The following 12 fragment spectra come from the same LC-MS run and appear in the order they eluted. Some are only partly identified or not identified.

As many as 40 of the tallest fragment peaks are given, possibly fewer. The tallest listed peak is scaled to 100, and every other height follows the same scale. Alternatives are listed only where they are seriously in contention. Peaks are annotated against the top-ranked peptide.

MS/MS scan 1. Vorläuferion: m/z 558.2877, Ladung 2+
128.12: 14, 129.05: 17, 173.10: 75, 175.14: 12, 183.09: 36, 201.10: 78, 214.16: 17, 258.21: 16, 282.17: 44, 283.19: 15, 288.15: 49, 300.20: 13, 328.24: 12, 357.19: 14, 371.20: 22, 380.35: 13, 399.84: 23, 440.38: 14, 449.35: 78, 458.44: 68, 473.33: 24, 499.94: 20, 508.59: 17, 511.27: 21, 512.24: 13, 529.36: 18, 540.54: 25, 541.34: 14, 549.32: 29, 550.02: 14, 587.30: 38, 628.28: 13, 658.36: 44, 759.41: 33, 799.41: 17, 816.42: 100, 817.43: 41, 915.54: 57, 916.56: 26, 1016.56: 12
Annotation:
| m/z | ion |
|---|---|
| 288.15 | y3 |
| 473.33 | y5 |
| 587.30 | y6 |
| 658.36 | y7 |
| 759.41 | y8 |
| 380.35 | y8^2 |
| 816.42 | y9 |
| 915.54 | y10 |
| 1016.56 | y11 |
| 201.10 | b2 |
| 300.20 | b3 |
| 357.19 | b4 |
| 529.36 | b6 |
| 371.20 | y8-H2O^2 |
| 799.41 | y9-NH3 |
| 399.84 | y9-H2O^2 |
| 499.94 | y11-H2O^2 |
| 183.09 | b2-H2O |
| 282.17 | b3-H2O |
| 440.38 | b5-H2O |
| 511.27 | b6-H2O |
| 173.10 | a2 |
| 458.44 | y10^2 or b5 |
| 549.32 | precursor-H2O^2 |
| 817.43 | y9 iso1 |
| 916.56 | y10 iso1 |
Call: VTVGTANGKPGD (0.99)
Mass error: -0.9 ppm; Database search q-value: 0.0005; Protein's organism: Ruminiclostridium cellulolyticum

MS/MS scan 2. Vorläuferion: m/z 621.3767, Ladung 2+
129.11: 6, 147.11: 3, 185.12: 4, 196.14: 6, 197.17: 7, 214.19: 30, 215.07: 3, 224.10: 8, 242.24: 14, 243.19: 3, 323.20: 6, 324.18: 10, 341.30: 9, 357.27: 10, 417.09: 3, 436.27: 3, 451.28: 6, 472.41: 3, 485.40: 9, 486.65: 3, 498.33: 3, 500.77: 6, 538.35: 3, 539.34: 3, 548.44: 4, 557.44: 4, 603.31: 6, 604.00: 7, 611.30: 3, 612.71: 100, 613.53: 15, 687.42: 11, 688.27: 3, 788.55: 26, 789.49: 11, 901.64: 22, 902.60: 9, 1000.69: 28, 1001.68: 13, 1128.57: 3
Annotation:
| m/z | ion |
|---|---|
| 147.11 | y1 |
| 357.27 | y3 |
| 485.40 | y4 |
| 687.42 | y6 |
| 788.55 | y7 |
| 901.64 | y8 |
| 451.28 | y8^2 |
| 1000.69 | y9 |
| 557.44 | y10^2 |
| 242.24 | b2 |
| 341.30 | b3 |
| 129.11 | y1-H2O |
| 224.10 | b2-H2O |
| 323.20 | b3-H2O |
| 324.18 | b3-NH3 |
| 436.27 | b4-H2O |
| 538.35 | b5-NH3 |
| 214.19 | a2 |
| 612.71 | precursor-H2O^2 |
| 688.27 | y6 iso1 |
| 789.49 | y7 iso1 |
| 902.60 | y8 iso1 |
| 1001.68 | y9 iso1 |
Call: QIVLTSN(+0.98)KPLK (0.98)
Mass error: -0.2 ppm; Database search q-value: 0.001; Protein's organism: Ruminiclostridium cellulolyticum

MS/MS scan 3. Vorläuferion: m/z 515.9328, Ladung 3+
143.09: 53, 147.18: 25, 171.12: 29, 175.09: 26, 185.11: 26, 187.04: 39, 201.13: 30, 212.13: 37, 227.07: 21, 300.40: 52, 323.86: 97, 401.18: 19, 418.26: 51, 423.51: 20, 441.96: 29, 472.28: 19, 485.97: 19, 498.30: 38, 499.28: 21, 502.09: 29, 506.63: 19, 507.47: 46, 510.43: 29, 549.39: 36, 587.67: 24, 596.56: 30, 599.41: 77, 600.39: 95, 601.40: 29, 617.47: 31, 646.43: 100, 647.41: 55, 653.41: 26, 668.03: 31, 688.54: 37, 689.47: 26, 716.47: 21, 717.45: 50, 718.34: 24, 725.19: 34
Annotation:
| m/z | ion |
|---|---|
| 175.09 | y1 |
| 418.26 | y4 |
| 549.39 | y5 |
| 646.43 | y6 |
| 323.86 | y6^2 |
| 717.45 | y7 |
| 423.51 | y8^2 |
| 617.47 | y11^2 |
| 668.03 | y12^2 |
| 725.19 | y13^2 |
| 212.13 | b2 |
| 441.96 | b8-H2O^2 |
| 600.39 | b5 or b11^2 |
| 647.41 | y6 iso1 |
| 718.34 | y7 iso1 |
Call: PNTWTTKAPMATAR (0.99)
Mass error: -0.2 ppm; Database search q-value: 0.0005; Protein's organism: Ruminiclostridium cellulolyticum

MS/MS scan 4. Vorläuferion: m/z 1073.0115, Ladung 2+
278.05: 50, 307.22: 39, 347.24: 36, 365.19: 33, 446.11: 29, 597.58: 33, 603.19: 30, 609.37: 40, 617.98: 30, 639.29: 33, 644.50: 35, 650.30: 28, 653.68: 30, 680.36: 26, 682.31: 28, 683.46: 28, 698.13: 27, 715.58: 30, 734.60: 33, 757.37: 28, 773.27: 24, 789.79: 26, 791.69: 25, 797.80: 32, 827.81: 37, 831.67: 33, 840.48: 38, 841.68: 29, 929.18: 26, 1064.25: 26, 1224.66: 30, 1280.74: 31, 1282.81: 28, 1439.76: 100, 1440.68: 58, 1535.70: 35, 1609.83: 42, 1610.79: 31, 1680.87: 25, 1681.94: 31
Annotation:
| m/z | ion |
|---|---|
| 609.37 | y5 |
| 1439.76 | y13 |
| 1609.83 | y15 |
| 1680.87 | y16 |
| 278.05 | b2 |
| 365.19 | b3 |
| 1535.70 | b15 |
| 347.24 | b3-H2O |
| 446.11 | b4-H2O |
| 1440.68 | y13 iso1 |
| 1610.79 | y15 iso1 |
| 1681.94 | y16 iso1 |
Call: YNSVAGITDESGNKVADFEK selected as M+1 (0.90)
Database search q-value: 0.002; Protein's organism: Ruminiclostridium cellulolyticum

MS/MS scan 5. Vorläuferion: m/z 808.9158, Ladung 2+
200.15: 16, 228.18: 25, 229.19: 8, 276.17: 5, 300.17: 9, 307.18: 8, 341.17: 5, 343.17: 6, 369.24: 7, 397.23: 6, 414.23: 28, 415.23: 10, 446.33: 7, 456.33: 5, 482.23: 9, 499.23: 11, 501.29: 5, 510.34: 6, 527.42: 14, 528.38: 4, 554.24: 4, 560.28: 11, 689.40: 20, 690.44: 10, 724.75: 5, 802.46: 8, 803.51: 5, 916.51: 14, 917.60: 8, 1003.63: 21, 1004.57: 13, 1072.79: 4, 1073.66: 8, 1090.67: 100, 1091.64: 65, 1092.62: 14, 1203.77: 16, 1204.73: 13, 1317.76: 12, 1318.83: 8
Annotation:
| m/z | ion |
|---|---|
| 276.17 | y2 |
| 446.33 | y4 |
| 560.28 | y5 |
| 689.40 | y6 |
| 802.46 | y7 |
| 916.51 | y8 |
| 1003.63 | y9 |
| 1090.67 | y10 |
| 1203.77 | y11 |
| 1317.76 | y12 |
| 300.17 | b3 |
| 414.23 | b4 |
| 527.42 | b5 |
| 397.23 | b4-NH3 |
| 510.34 | b5-NH3 |
| 499.23 | a5 |
| 415.23 | b4 iso1 |
| 528.38 | b5 iso1 |
| 690.44 | y6 iso1 |
| 803.51 | y7 iso1 |
| 917.60 | y8 iso1 |
| 1004.57 | y9 iso1 |
| 1091.64 | y10 iso1 |
| 1204.73 | y11 iso1 |
| 1318.83 | y12 iso1 |
Call: ADINISSNIENGITR (0.99)
Mass error: +0.3 ppm; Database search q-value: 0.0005; Protein's organism: Ruminiclostridium cellulolyticum

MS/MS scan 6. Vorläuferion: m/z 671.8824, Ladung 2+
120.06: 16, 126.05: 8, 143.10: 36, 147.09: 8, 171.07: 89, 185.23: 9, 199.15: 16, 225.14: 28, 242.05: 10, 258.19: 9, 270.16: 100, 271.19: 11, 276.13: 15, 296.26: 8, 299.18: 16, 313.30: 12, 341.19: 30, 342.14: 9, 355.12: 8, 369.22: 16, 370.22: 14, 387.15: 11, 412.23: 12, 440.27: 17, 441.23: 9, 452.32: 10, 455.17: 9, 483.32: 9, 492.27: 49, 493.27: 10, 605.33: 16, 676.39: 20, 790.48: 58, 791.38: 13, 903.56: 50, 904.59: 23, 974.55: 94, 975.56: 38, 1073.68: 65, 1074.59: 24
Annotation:
| m/z | ion |
|---|---|
| 147.09 | y1 |
| 276.13 | y2 |
| 492.27 | y4 |
| 605.33 | y5 |
| 676.39 | y6 |
| 790.48 | y7 |
| 903.56 | y8 |
| 452.32 | y8^2 |
| 974.55 | y9 |
| 1073.68 | y10 |
| 171.07 | b2 |
| 270.16 | b3 |
| 369.22 | b4 |
| 440.27 | b5 |
| 258.19 | y2-H2O |
| 143.10 | a2 |
| 341.19 | a4 |
| 412.23 | a5 |
| 493.27 | y4 iso1 |
| 791.38 | y7 iso1 |
| 904.59 | y8 iso1 |
| 975.56 | y9 iso1 |
| 1074.59 | y10 iso1 |
Call: GLVVALNAISEQ(+0.98)K (0.99)
Mass error: -0.1 ppm; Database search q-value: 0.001; Protein's organism: Ruminiclostridium cellulolyticum

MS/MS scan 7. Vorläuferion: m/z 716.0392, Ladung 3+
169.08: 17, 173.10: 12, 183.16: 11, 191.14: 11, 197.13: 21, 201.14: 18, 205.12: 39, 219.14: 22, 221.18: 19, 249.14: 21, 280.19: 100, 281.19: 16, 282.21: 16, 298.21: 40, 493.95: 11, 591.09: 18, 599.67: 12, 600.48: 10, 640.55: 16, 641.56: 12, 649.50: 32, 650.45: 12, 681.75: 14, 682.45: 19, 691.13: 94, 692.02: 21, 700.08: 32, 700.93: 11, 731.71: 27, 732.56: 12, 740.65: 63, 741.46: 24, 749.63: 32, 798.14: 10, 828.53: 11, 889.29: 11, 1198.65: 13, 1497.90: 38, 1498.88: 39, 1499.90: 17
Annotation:
| m/z | ion |
|---|---|
| 205.12 | y2 |
| 201.14 | b2 |
| 828.53 | b9 |
| 1198.65 | b13 |
| 599.67 | b13^2 |
| 700.08 | b15^2 |
| 1497.90 | b16 |
| 749.63 | b16^2 |
| 798.14 | b17^2 |
| 183.16 | b2-H2O |
| 682.45 | b8-H2O |
| 591.09 | b13-H2O^2 |
| 640.55 | b14-H2O^2 |
| 691.13 | b15-H2O^2 |
| 740.65 | b16-H2O^2 |
| 889.29 | b19-H2O^2 |
| 173.10 | a2 |
| 649.50 | b14^2 or y6 |
| 1498.88 | b16 iso1 |
Call: VTVGTANGKPGDTVTVPVTFAD (0.90)
Mass error: +0.2 ppm; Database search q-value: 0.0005; Protein's organism: Ruminiclostridium cellulolyticum

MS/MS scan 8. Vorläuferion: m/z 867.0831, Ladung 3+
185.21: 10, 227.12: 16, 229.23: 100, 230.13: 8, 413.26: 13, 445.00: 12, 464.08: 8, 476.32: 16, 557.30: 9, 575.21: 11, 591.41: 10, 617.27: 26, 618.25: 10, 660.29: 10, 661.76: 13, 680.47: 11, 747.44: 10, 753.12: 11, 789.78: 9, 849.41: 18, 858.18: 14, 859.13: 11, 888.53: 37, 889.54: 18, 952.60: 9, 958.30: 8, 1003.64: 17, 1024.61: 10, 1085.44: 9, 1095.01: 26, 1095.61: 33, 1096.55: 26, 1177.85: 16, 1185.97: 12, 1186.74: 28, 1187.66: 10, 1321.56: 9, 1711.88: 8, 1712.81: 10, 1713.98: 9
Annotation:
| m/z | ion |
|---|---|
| 229.23 | y2 |
| 413.26 | y4 |
| 888.53 | y8 |
| 445.00 | y8^2 |
| 1003.64 | y9 |
| 753.12 | y13^2 |
| 464.08 | b4 |
| 1024.61 | b9 |
| 1095.61 | b10 |
| 1321.56 | b12 |
| 661.76 | b12^2 |
| 1711.88 | b15 |
| 1185.97 | b21^2 |
| 889.54 | y8 iso1 |
| 1096.55 | b10 iso1 |
| 1712.81 | b15 iso1 |
Call: YDANKPATYAPEFQDPSKYPSPL (0.90)
Mass error: -0.1 ppm; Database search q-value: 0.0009; Protein's organism: Ruminiclostridium cellulolyticum

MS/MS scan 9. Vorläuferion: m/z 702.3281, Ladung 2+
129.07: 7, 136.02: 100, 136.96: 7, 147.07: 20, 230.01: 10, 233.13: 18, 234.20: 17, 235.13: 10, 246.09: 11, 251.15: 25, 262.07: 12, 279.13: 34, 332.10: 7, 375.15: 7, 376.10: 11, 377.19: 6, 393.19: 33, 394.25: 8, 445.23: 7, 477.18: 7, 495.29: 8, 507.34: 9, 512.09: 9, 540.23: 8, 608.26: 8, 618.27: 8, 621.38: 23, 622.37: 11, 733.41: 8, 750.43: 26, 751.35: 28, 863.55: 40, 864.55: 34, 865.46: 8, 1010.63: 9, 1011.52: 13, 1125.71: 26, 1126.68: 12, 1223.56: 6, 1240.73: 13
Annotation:
| m/z | ion |
|---|---|
| 147.07 | y1 |
| 246.09 | y2 |
| 393.19 | y3 |
| 507.34 | y4 |
| 621.38 | y5 |
| 750.43 | y6 |
| 863.55 | y7 |
| 1010.63 | y8 |
| 1125.71 | y9 |
| 1240.73 | y10 |
| 279.13 | b2 |
| 1011.52 | b8 |
| 129.07 | y1-H2O |
| 375.15 | y3-H2O |
| 733.41 | y6-NH3 |
| 1223.56 | y10-NH3 |
| 251.15 | a2 |
| 622.37 | y5 iso1 |
| 1126.68 | y9 iso1 |
Call: YDN(+0.98)FLENNFVK (0.50); else YDNFLEN(+0.98)NFVK (0.35); else YDNFLENN(+0.98)FVK (0.05)
Same sequence; the site is what is uncertain.
Protein's organism: Ruminiclostridium cellulolyticum

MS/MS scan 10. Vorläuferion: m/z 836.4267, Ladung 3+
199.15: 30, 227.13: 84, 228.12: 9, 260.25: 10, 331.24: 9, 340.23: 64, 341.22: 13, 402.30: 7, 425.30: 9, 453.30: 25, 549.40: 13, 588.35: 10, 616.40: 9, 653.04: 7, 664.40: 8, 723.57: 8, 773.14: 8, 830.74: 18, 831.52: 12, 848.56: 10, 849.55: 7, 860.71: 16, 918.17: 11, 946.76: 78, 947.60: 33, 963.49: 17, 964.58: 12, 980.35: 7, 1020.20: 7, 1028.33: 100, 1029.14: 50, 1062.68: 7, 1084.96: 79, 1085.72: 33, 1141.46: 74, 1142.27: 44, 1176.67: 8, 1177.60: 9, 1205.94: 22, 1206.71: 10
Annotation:
| m/z | ion |
|---|---|
| 260.25 | y2 |
| 331.24 | y3 |
| 402.30 | y4 |
| 549.40 | y5 |
| 664.40 | y6 |
| 848.56 | y8 |
| 963.49 | y9 |
| 1062.68 | y10 |
| 1176.67 | y11 |
| 653.04 | y12^2 |
| 860.71 | y16^2 |
| 918.17 | y17^2 |
| 946.76 | y18^2 |
| 1028.33 | y19^2 |
| 1084.96 | y20^2 |
| 1141.46 | y21^2 |
| 1205.94 | y22^2 |
| 227.13 | b2 |
| 340.23 | b3 |
| 453.30 | b4 |
| 616.40 | b5 |
| 773.14 | b14^2 |
| 980.35 | b18^2 |
| 199.15 | a2 |
| 588.35 | a5 |
| 964.58 | y9 iso1 |
Call: PEILYGDVNSDKNVDALDFAALK (0.99)
Mass error: -0.3 ppm; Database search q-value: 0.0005; Protein's organism: Ruminiclostridium cellulolyticum

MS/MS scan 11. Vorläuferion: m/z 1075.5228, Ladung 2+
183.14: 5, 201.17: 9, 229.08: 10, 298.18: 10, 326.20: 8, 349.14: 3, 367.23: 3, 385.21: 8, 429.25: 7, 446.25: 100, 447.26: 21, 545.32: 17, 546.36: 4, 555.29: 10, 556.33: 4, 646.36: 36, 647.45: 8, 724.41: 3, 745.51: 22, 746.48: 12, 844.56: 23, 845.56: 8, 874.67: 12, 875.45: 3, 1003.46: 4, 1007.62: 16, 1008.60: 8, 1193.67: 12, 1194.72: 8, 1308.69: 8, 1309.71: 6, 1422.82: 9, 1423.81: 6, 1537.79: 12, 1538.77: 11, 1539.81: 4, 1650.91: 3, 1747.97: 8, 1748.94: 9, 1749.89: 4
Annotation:
| m/z | ion |
|---|---|
| 349.14 | y3 |
| 446.25 | y4 |
| 545.32 | y5 |
| 646.36 | y6 |
| 745.51 | y7 |
| 844.56 | y8 |
| 1007.62 | y9 |
| 1193.67 | y10 |
| 1308.69 | y11 |
| 1422.82 | y12 |
| 1537.79 | y13 |
| 1650.91 | y14 |
| 1747.97 | y15 |
| 874.67 | y15^2 |
| 229.08 | b2 |
| 429.25 | y4-NH3 |
| 298.18 | b3-H2O |
| 385.21 | b4-H2O |
| 201.17 | a2 |
| 447.26 | y4 iso1 |
| 546.36 | y5 iso1 |
| 647.45 | y6 iso1 |
| 746.48 | y7 iso1 |
| 845.56 | y8 iso1 |
| 1008.60 | y9 iso1 |
| 1194.72 | y10 iso1 |
| 1309.71 | y11 iso1 |
| 1423.81 | y12 iso1 |
| 1538.77 | y13 iso1 |
| 1748.94 | y15 iso1 |
Call: N(+0.98)LSSPIDNDWYVVTVPSSR (0.98)
Mass error: -0.8 ppm; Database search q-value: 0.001; Protein's organism: Ruminiclostridium cellulolyticum

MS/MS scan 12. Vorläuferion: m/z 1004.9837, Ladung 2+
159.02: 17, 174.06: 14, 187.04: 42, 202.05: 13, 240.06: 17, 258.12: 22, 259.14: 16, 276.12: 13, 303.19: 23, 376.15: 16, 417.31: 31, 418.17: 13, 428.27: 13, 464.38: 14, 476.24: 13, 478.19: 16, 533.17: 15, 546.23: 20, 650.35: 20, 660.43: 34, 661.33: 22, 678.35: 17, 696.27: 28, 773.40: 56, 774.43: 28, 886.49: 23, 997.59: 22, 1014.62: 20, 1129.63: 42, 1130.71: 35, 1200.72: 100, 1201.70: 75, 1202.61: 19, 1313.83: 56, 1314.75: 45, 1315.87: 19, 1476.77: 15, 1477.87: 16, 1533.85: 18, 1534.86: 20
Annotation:
| m/z | ion |
|---|---|
| 303.19 | y3 |
| 417.31 | y4 |
| 546.23 | y5 |
| 660.43 | y6 |
| 773.40 | y7 |
| 886.49 | y8 |
| 1014.62 | y9 |
| 1129.63 | y10 |
| 1200.72 | y11 |
| 1313.83 | y12 |
| 1476.77 | y13 |
| 1533.85 | y14 |
| 187.04 | b2 |
| 258.12 | b3 |
| 476.24 | b4 |
| 533.17 | b5 |
| 696.27 | b6 |
| 997.59 | y9-NH3 |
| 240.06 | b3-H2O |
| 678.35 | b6-H2O |
| 159.02 | a2 |
| 774.43 | y7 iso1 |
| 1130.71 | y10 iso1 |
| 1201.70 | y11 iso1 |
| 1314.75 | y12 iso1 |
| 1477.87 | y13 iso1 |
| 1534.86 | y14 iso1 |
Call: DAAW(+31.99)GYIADQILNENGVK (0.90)
Mass error: -0.5 ppm; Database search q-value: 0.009; Protein's organism: Ruminiclostridium cellulolyticum

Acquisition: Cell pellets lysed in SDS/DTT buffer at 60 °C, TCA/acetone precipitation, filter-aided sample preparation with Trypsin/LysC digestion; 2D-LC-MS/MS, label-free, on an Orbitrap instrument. Conditions of this sample: organism: Ruminiclostridium cellulolyticum + Desulfovibrio vulgaris + Methanospirillum hungatei + Methanosaeta concilii; strain: H10 + Hildenborough + JF-1 + GP6; material: cells (quad-culture cell pellet); medium: modified VM medium with 10 g/L cellulose. Enzyme used for proteolysis: trypsin. Instrument = LTQ Orbitrap Elite; fragmentation = HCD. MS2 resolution: low (0.5 m/z tolerance).